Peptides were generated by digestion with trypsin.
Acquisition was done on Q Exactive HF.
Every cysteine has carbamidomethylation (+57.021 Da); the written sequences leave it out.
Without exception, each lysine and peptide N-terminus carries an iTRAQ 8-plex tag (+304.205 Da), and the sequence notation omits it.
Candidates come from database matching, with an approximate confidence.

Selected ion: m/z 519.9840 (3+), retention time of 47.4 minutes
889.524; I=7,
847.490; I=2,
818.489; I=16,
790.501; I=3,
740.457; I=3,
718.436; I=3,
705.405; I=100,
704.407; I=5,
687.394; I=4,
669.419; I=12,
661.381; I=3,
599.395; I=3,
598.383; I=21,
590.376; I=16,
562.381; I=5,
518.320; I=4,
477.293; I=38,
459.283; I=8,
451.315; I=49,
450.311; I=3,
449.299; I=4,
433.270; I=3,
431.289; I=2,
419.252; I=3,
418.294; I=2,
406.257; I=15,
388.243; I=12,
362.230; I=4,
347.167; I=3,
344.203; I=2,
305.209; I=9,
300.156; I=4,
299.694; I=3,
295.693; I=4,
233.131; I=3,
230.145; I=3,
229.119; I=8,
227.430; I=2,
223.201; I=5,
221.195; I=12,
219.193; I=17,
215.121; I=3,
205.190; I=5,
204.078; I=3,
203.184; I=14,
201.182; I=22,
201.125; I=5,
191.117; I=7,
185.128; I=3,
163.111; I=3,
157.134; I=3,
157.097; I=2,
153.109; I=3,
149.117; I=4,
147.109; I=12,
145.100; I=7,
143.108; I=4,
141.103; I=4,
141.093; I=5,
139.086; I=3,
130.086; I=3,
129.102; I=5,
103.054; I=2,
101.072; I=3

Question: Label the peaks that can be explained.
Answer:
451.315	y1
598.383	y2
299.694	y2++
669.419	y3
740.457	y4
406.257	b1
477.293	b2
590.376	b3
705.405	b4
818.489	b5
889.524	b6
459.283	b2-H2O
687.394	b4-H2O
449.299	a2
562.381	a3
157.134	int. AL-CO
185.128	int. AL
229.119	int. LD
305.209	whole tag

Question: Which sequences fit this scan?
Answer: TALDLAAFK
Estimated confidence: 0.99
Runners-up: nothing close

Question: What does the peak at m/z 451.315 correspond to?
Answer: The m/z 451.315 peak is y1, meaning the last residue (K), charge 1+.

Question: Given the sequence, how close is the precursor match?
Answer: Error in ppm: -5.5 (calculated m/z 519.9869).

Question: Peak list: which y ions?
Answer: y1, y2, y3 and y4.